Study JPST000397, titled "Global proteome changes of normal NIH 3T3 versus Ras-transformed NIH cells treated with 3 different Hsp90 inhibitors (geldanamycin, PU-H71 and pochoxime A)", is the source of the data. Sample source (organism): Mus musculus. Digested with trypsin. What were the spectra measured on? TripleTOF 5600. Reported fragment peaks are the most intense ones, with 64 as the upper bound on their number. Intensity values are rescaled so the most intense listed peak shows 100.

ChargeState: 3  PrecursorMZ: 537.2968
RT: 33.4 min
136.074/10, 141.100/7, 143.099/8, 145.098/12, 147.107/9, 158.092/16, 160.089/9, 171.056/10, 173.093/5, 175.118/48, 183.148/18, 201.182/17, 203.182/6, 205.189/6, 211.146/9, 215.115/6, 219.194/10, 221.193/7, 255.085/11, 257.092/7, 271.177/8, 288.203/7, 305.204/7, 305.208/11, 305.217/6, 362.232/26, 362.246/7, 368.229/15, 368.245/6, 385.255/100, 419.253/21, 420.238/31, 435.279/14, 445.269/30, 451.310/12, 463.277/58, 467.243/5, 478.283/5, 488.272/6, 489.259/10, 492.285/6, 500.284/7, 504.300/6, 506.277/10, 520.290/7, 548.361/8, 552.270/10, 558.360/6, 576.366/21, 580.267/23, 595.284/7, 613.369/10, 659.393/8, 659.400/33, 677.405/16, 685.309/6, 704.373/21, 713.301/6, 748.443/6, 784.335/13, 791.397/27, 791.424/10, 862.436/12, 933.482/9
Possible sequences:
  [+304.2054]-GTITAASGFDPLR (99%)
Modifications: an iTRAQ 8-plex tag on the N-terminus; Theoretical neutral mass: 1608.8778 Da; Cleavages seen: 11 of 12; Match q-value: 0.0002; Protein's organism: Mus musculus
Matched peaks:
y3	385.26
b2	463.28
y1	175.12
b4-H2O	659.40
b2-H2O	445.27
y7	791.40
b1	362.23
b3	576.37
y6	704.37
y1-NH3	158.09
b4	677.41
y3-NH3	368.23
a2	435.28
internal TA-CO	145.10
y8	862.44
y9	933.48
a3	548.36
y2-NH3	271.18
y4	500.28
y2	288.20
b5	748.44
b3-H2O	558.36
y9(2+)	467.24
internal TA	173.09